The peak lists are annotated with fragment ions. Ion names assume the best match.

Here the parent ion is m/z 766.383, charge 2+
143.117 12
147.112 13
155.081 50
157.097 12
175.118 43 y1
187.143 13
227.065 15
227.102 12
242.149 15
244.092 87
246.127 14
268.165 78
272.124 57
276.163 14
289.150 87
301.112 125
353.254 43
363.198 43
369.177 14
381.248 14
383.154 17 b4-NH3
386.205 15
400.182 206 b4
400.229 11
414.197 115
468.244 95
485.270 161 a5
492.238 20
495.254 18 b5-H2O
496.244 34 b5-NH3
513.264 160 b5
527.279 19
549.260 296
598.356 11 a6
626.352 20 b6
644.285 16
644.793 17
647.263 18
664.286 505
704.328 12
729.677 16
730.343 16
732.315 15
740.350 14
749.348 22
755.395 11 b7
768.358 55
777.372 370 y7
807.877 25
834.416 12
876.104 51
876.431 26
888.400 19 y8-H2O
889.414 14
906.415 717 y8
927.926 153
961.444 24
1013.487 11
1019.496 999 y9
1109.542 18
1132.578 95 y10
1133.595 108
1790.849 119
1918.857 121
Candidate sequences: {"DNLGIIETSGDIER": "probable"}
Elemental formula: C63H106N18O26
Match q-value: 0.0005
Observed mass: 1530.751 Da
Order not shown by the fragments: D1-G4, T8-E13

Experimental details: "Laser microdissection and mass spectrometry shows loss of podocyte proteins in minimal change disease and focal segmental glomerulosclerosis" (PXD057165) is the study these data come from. The analysed material came from Homo sapiens. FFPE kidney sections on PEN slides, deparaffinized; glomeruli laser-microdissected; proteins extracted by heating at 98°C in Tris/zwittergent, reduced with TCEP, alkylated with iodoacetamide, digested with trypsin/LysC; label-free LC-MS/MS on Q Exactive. Sample details: material: kidney glomeruli (laser-microdissected, FFPE biopsy); clinical group: control (time zero kidney transplant). Proteins were digested with trypsin. The measurements were made on Q Exactive.